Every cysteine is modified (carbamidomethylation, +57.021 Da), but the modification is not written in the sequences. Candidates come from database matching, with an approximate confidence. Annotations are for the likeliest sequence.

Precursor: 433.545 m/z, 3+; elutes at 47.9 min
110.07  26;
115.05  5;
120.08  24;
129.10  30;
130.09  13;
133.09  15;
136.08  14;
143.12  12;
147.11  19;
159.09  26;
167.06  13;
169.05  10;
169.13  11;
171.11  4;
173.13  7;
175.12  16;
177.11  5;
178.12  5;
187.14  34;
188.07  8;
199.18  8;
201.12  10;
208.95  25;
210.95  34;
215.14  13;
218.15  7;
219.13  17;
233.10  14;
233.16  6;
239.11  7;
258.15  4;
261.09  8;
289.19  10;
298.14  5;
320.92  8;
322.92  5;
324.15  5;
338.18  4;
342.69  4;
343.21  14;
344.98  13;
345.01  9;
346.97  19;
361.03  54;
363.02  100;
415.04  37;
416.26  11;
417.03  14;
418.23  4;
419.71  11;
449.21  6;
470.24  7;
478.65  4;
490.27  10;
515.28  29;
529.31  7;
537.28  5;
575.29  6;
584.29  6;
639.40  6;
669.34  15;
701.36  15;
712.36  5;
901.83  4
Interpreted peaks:
* 129.10 = y1-H2O+
* 515.28 = y5+
* 159.09 = W immonium
* 110.07 = H immonium
* 147.11 = y1+
* 701.36 = y6+
* 233.10 = a2+
* 130.09 = y1-NH3+
* 419.71 = y7++
* 289.19 = y3+
* 201.12 = y2-NH3+
* 261.09 = b2+
* 218.15 = y2+
* 470.24 = y8++
* 584.29 = y10++
* 575.29 = y10-H2O++
* 298.14 = int(PEA)
* 338.18 = int(VTH)
* 258.15 = y5++
* 418.23 = y4+
Sequences that fit: {"MEVTHWPEAAK": "confident"}
Modified residues: none | Formula: C58H87N15O17S | Calculated mass: 1297.6125 Da | Backbone bonds with an ion: 10 of 10 | Protein's organism: Phaffia rhodozyma | Observed mass: 1297.613 Da | Residues the ladder does not order: none

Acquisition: The sample was sourced from Phaffia rhodozyma. Sample details: strain: CBS 6938; genotype: wild type; material: cells; time: 12 h culture; extract: K-ε-GG ubiquitin remnant peptide enrichment. Cleavage enzyme: trypsin. Spectra were recorded on Q Exactive HF-X using HCD fragmentation.